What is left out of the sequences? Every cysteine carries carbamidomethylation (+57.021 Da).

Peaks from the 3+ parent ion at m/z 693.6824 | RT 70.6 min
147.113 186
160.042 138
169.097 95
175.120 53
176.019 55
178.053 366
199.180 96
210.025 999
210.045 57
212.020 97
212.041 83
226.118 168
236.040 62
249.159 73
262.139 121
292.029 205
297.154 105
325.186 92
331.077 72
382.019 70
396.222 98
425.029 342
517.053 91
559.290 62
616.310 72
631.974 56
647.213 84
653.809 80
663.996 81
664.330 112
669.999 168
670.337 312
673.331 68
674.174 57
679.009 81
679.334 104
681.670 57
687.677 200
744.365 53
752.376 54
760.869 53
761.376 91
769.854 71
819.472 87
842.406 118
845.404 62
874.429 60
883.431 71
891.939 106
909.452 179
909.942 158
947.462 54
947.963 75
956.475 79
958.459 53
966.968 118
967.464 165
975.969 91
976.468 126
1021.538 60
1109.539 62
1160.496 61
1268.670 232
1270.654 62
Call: APQVYTIPPPKEQMAKDK and a potassium ion in place of a proton (+37.956 Da), position not fixed by the fragments
Match confidence: 0.90
Peak annotations: 147.113 (y1), 262.139 (y2), 653.809 (y11++), 760.869 (y13++), 842.406 (y14++), 891.939 (y15++), 669.999 (y17+++), 169.097 (b2), 297.154 (b3), 396.222 (b4), 559.290 (b5), 744.365 (b13++), 845.404 (b15++), 909.452 (b16++), 966.968 (b17++), 883.431 (y15-NH3++), 947.462 (y16-NH3++), 958.459 (b17-NH3++), 687.677 (prec-H2O+++), 325.186 (int PQV), 670.337 (y17+++ isotope), 761.376 (y13++ isotope), 947.963 (y16-NH3++ isotope), 967.464 (b17++ isotope)

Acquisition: Species in the dataset: Homo sapiens and Mus musculus. The proteins underwent trypsin digestion. These spectra were measured on Q Exactive.